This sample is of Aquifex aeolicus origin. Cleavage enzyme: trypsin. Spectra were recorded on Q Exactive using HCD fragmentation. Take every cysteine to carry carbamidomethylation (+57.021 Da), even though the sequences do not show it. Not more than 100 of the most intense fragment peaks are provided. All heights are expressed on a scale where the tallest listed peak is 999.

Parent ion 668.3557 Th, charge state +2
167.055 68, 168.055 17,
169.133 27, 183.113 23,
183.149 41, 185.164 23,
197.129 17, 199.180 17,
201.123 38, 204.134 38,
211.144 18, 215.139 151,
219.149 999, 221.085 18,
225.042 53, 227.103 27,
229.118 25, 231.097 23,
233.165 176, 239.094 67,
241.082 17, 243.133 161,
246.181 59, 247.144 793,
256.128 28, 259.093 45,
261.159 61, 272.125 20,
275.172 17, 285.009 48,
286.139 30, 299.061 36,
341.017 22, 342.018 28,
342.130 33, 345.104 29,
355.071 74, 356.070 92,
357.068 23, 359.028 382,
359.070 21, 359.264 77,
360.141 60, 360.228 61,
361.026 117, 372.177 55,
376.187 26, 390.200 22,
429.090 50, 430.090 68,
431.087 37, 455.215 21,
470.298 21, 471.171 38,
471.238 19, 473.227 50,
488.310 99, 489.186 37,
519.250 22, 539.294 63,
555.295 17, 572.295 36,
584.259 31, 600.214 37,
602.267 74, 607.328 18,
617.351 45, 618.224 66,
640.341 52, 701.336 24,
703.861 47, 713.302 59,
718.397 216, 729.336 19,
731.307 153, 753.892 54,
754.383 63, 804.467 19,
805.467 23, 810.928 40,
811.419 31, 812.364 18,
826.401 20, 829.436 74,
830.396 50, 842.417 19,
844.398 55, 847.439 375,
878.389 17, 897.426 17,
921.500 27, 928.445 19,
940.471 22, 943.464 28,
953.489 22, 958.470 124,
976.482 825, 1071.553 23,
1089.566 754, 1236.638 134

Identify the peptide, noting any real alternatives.
VFIEETEELVK
Match probability: 99%

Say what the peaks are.
215.139: IE-28 internal, 219.149: a2, 231.097: ET internal, 233.165: FI-28 internal, 241.082: EE-18 internal, 243.133: IE internal, 246.181: y2, 247.144: b2, 259.093: EE internal, 261.159: FI internal, 342.130: EET-18 internal, 359.264: y3, 360.141: EET internal, 360.228: b3, 372.177: IEE internal, 390.200: FIE internal, 470.298: y4-18, 473.227: IEET internal, 488.310: y4, 489.186: EETE internal, 617.351: y5, 718.397: y6, 829.436: y7-18, 830.396: b7-18, 847.439: y7, 958.470: y8-18, 976.482: y8, 1071.553: y9-18, 1089.566: y9, 1236.638: y10

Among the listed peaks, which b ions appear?
b2 and b3.

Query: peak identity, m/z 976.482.
The peak at m/z 976.482 comes from y8, that is, the last 8 residues (EETEELVK), charge 1+.